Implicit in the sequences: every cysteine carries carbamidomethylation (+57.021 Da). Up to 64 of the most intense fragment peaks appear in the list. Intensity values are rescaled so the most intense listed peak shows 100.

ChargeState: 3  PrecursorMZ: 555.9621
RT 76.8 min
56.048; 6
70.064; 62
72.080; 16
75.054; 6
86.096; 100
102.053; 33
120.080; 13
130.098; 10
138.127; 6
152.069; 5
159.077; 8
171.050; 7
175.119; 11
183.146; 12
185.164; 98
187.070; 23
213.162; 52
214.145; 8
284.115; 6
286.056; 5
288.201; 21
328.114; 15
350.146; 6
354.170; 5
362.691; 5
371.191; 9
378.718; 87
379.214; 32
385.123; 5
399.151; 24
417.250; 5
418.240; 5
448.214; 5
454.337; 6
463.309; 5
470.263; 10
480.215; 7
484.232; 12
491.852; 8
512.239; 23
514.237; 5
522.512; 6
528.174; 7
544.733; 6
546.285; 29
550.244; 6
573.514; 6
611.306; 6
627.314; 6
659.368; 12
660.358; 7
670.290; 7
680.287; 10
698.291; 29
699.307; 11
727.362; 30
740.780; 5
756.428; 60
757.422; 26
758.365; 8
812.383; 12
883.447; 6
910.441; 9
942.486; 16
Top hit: IVPDDALGEPLEEIR
Reliability: 0.99
PTMs: none; Intensity explained: 68%; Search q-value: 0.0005; Taxon: Haloferax mediterranei; Residues the ladder does not order: I1-V2, P3-A6, G8-E9
Ion assignments: 70.064 = Imm-P; 72.080 = Imm-V; 86.096 = Imm-L/I; 102.053 = Imm-E; 159.077 = DA-CO internal; 175.119 = y1; 185.164 = a2; 187.070 = DA internal; 213.162 = b2; 288.201 = y2; 328.114 = PDD internal; 371.191 = ALGE internal; 378.718 = y6²⁺; 399.151 = PDDA internal; 417.250 = y3; 512.239 = PDDAL internal; 546.285 = y4; 611.306 = b6; 659.368 = y5; 727.362 = y13²⁺; 756.428 = y6; 910.441 = b9; 942.486 = y8

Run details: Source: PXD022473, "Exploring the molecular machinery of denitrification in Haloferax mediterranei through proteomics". Organism(s): Haloferax mediterranei ATCC 33500. Digestion was done with trypsin. Fragmentation | CID.